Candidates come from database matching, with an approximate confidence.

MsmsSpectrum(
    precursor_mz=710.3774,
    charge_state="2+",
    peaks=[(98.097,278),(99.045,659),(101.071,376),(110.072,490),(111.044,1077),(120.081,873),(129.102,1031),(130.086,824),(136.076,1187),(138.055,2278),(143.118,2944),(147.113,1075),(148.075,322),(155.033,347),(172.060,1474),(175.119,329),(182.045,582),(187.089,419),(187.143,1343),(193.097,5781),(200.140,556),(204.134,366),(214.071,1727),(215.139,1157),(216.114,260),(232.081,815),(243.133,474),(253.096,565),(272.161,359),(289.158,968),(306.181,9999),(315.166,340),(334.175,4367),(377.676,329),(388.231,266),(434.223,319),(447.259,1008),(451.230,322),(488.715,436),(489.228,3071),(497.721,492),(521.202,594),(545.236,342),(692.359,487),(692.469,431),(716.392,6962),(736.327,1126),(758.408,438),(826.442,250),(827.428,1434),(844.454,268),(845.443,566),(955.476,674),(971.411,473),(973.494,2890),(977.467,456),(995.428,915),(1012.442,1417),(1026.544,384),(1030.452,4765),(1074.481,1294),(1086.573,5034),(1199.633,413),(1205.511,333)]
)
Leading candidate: (+57.02)-YLIEQPGNSITK
Estimated probability: 35%
Other candidates: none found
Measured neutral mass: 1418.740 Da
Identified fragments:
147.113  y1+
716.392  y7+
844.454  y8+
973.494  y9+
1086.573  y10+
334.175  b2+
447.259  b3+
129.102  y1-H2O+
130.086  y1-NH3+
826.442  y8-H2O+
827.428  y8-NH3+
955.476  y9-H2O+
193.097  a1+
306.181  a2+
187.143  int IT-CO
215.139  int IT
243.133  int IE
315.166  int NSI
101.071  imm(Q)
136.076  imm(Y)

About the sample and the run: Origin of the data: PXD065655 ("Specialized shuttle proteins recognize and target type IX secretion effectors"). Origin (species): Flavobacterium johnsoniae. Recorded for this sample: strain: CJ1827 (streptomycin-resistant derivative of ATCC 17061); material: cell lysate; medium: Casitone Yeast Extract (CYE); extract: anti-GFP co-immunoprecipitation after DSSO cross-linking. Proteins were digested with trypsin. Instrument | Q Exactive Plus. Fragments with a clear isotope pattern were recalculated as singly charged ions.